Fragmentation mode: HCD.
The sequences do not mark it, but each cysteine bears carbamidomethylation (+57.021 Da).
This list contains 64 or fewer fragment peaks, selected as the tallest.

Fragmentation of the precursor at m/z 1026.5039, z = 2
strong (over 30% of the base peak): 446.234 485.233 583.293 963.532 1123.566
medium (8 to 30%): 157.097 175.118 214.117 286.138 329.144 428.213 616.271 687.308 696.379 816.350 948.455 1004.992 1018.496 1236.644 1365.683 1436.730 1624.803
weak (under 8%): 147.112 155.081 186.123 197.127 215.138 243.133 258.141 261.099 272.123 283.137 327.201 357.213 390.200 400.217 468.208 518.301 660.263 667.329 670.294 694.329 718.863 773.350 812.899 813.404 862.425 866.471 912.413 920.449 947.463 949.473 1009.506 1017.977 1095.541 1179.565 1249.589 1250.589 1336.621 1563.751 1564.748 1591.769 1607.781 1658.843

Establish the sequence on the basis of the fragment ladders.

At charge 2+, a precursor m/z of 1026.5039 gives a neutral mass of 2050.993 Da.

Start at 19.018 (water plus a proton) and follow the y series from the C-terminus:
y1 175.118: +156.100 = R
y ion 446.234: +271.116 = a gap that could be D + R
y ion 583.293: +137.059 = H
y ion 696.379: +113.086 = L/I
y ion 866.471: +170.092 = a gap that could be A + V, or G + L/I
y ion 963.532: +97.061 = P
y ion 1123.566: +160.034 = C(+57.02)
y ion 1236.644: +113.078 = L/I
y ion 1365.683: +129.039 = E
y ion 1436.730: +71.047 = A
y ion 1624.803: +188.073 = a gap that could be G + M, or S + T
Between the last y ion and the whole peptide (MH+): 427.20 = unidentified residues

In the b series, reading runs from the N-terminus and begins at a proton (1.007):
b ion 157.097: +156.090 = a gap that could be R, or G + V
b ion 214.117: +57.020 = G
b ion 329.144: +115.027 = D
b ion 428.213: +99.069 = V
b ion 485.233: +57.020 = G
b ion 616.271: +131.038 = M
b ion 687.308: +71.037 = A
b ion 816.350: +129.042 = E

Partial sequence: {156.090}GDVGMAELCP{170.092}LH{271.116}R. L is written for L/I.

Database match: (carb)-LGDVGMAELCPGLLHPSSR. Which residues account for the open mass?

156.090 = (carb)-L (calculated 156.090)
170.092 = GL (calculated 170.106)
271.116 = PSS (calculated 271.117)
The peptide's calculated mass is 2050.993 Da.

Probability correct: 99%
Matched peaks: 175.118 y1, 446.234 y4, 583.293 y5, 696.379 y6, 866.471 y8, 963.532 y9, 1123.566 y10, 1236.644 y11, 1365.683 y12, 1436.730 y13, 718.863 y13++, 1624.803 y15, 812.899 y15++, 862.425 y16++, 948.455 y18++, 157.097 b1, 214.117 b2, 329.144 b3, 428.213 b4, 485.233 b5, 616.271 b6, 687.308 b7, 816.350 b8, 1607.781 y15-NH3, 186.123 a2, 400.217 a4, 1017.977 precursor-NH3++, 155.081 int PG, 215.138 int EL-CO, 243.133 int EL, 272.123 int GDV